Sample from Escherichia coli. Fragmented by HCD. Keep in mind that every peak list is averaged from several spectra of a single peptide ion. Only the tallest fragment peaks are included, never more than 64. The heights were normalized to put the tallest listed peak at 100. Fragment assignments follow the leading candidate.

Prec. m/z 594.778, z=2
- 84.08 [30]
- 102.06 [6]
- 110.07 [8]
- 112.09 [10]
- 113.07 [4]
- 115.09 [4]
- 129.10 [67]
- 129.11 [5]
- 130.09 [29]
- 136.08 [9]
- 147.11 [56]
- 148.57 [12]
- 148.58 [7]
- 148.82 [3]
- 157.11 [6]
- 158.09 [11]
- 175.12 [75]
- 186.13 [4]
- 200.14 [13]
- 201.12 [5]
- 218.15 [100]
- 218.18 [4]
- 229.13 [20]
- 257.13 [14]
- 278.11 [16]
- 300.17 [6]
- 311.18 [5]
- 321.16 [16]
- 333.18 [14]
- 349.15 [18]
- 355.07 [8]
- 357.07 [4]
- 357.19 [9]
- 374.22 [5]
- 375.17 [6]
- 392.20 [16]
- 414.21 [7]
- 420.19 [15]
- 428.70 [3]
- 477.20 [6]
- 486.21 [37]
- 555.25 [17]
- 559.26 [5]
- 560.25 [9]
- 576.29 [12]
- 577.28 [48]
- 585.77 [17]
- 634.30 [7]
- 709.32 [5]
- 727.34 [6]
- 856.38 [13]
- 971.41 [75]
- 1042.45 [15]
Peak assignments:
147.11	y1+ +K
218.15	y2+ +A
333.18	y3+ +D
634.30	y6+ +ATE
375.17	y7++ +D
311.18	b3+ +PGR
555.25	b5+ +ED
727.34	b7+ +AT
856.38	b8+ +E
428.70	b8++
971.41	b9+ +D
486.21	b9++
1042.45	b10+ +A
129.10	y1-H2O+
130.09	y1-NH3+
200.14	y2-H2O+
201.12	y2-NH3+
709.32	b7-H2O+
477.20	b9-H2O++
585.77	precursor-H2O++
84.08	imm. K-NH3
102.06	imm. E
112.09	imm. R-NH3
129.11	imm. R
Best match: PGREDATEDAK
Probability: 0.99
PTMs: none; Calculated mass: 1187.5418 Da; Explained intensity: 59%; Cleavages seen: 7 of 10; Stretches of unproven order: P1-R3, A6-T7